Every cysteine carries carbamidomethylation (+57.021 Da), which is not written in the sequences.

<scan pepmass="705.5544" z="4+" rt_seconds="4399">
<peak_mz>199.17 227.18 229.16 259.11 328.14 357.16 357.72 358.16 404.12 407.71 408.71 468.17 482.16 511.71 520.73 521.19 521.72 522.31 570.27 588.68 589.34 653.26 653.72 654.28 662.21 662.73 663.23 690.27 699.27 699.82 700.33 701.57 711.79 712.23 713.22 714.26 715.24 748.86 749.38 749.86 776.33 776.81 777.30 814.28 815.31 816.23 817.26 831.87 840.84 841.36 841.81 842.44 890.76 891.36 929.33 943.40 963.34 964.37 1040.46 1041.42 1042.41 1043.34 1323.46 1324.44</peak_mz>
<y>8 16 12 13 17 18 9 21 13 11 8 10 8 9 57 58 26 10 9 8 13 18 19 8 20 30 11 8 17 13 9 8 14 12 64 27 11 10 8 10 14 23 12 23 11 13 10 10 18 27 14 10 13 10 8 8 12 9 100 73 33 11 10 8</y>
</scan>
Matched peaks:
y6 713.22
y6++ 357.16
y7 814.28
y7++ 407.71
y8 943.40
y9 1040.46
y9++ 521.19
y10++ 570.27
y12++ 699.27
y13++ 748.86
y17++ 929.33
b3 404.12
b7 816.23
b8 963.34
b8++ 482.16
b12 1323.46
b12++ 662.21
b13++ 711.79
b14++ 776.81
b15++ 840.84
b16++ 890.76
y12-H2O++ 690.27
b12-H2O++ 653.26
b15-H2O++ 831.87
y6 iso1 714.26
y7 iso1 815.31
b8 iso1 964.37
y9 iso1 1041.42
b12 iso1 1324.44
Plausible peptides: {"EHHPEEGFSGSEVEEVPETPCGSHR": "90%"}
Formula: C117H171N35O45S
Theoretical neutral mass: 2818.1889 Da
Share of listed intensity explained: 55%
Backbone bonds with an ion: 11 of 24
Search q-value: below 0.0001

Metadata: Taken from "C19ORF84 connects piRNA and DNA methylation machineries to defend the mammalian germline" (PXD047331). Sample species: Mus musculus. Digestion: trypsin. Spectra were recorded on Orbitrap Fusion Lumos using HCD fragmentation. Fragment m/z values are accurate only to about 0.5.